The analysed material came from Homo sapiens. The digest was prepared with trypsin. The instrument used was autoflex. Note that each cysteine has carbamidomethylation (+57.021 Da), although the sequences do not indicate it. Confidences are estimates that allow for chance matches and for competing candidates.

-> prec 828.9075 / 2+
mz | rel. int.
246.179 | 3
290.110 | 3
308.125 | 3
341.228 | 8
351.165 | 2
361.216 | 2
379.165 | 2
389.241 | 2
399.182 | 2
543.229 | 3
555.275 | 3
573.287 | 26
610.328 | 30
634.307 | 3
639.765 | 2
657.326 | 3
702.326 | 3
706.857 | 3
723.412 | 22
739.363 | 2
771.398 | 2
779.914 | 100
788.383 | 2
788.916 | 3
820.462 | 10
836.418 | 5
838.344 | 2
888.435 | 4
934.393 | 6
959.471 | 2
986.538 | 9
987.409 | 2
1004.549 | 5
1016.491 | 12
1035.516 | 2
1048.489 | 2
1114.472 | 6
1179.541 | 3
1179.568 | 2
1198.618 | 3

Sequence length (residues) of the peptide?
It has 15 residues.

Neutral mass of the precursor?
Taking the proton mass 1.00728 off the m/z and then multiplying by 2 gives 1655.800 Da.

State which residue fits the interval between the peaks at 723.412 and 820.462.
Subtraction gives 97.050, which matches the residue mass of proline (P) (97.053).

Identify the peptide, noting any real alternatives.
ALRPGDLPPS[Phospho]PDDVK
Estimated probability: 99%

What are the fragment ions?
{"y_2": 246.179, "y_5": 573.287, "y_8": 934.393, "b_3": 341.228, "b_6": 610.328, "b_7": 723.412, "b_8": 820.462, "y_5-H2O": 555.275, "y_7-H3PO4": 739.363, "y_8-H3PO4": 836.418, "b_10-H3PO4": 986.538, "b_12-H3PO4": 1198.618, "b_13-H3PO4²⁺": 657.326, "b_14-H3PO4²⁺": 706.857, "prec-H3PO4²⁺": 779.914}

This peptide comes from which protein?
Tripartite motif-containing protein 3 (TRIM3, O75382), residues 418 to 432.

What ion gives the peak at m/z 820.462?
mz=820.462; ion=b_8; description=the first 8 residues (ALRPGDLP), charge 1+